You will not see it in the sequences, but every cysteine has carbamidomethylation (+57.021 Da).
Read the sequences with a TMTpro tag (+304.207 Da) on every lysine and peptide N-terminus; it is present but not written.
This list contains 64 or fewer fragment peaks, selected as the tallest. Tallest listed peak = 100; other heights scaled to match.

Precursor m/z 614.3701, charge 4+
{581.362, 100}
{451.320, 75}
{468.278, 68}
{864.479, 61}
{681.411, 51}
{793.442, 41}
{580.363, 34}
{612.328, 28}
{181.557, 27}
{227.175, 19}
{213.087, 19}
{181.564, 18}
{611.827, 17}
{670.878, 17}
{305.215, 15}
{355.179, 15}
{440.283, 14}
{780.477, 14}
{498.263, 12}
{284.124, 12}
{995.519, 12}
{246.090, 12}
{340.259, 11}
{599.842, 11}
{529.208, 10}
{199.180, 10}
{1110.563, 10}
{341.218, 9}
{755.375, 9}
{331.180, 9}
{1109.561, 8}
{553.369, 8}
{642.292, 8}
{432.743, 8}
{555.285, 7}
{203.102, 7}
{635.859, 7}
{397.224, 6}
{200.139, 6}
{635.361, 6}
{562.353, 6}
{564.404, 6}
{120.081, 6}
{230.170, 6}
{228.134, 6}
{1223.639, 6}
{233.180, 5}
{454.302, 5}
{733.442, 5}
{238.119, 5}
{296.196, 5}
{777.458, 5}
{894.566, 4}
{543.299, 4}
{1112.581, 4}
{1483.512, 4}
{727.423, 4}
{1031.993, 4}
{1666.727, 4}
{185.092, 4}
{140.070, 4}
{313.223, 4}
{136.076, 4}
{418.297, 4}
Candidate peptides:
  YIPDAMNLILLLVTEK: almost certain, 99%
Modifications: only the fixed ones
Chemical formula: C102[13C]14H194N20[15N]4O30S
Mass error: +2.0 ppm
Explained intensity: 69%
Bonds covered: 10 of 15
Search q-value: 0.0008
Protein: Leucine-rich PPR motif-containing protein, mitochondrial (LRPPRC, P42704)
Taxon: Homo sapiens
Stretches of unproven order: P3-D4
Fragment ions: immonium Y (136.08) | internal-PD-CO (185.09) | internal-LI-CO (199.18) | internal-NL-CO (200.14) | internal-PD (213.09) | internal-LI (227.18) | internal-NL (228.13) | internal-MN (246.09) | internal-PDA (284.12) | tag ion (305.22) | internal-LIL (340.26) | internal-NLI (341.22) | a1 (440.28) | y1 (451.32) | internal-NLIL (454.30) | b1 (468.28) | internal-PDAMN (529.21) | a2 (553.37) | y2-H2O (562.35) | y2 (580.36) | b2 (581.36) | internal-PDAMNL (642.29) | y3 (681.41) | y4 (780.48) | b4 (793.44) | b5 (864.48) | b6 (995.52) | b7 (1109.56) | b7 13C (1110.56)

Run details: Organism of origin: Homo sapiens. Recorded for this sample: strain: HEK293T; material: cell lysate; extract: DBIA-labelled cysteine peptides, streptavidin enrichment. Digestion was done with trypsin. The spectra come from Orbitrap Eclipse, and fragmentation was by HCD.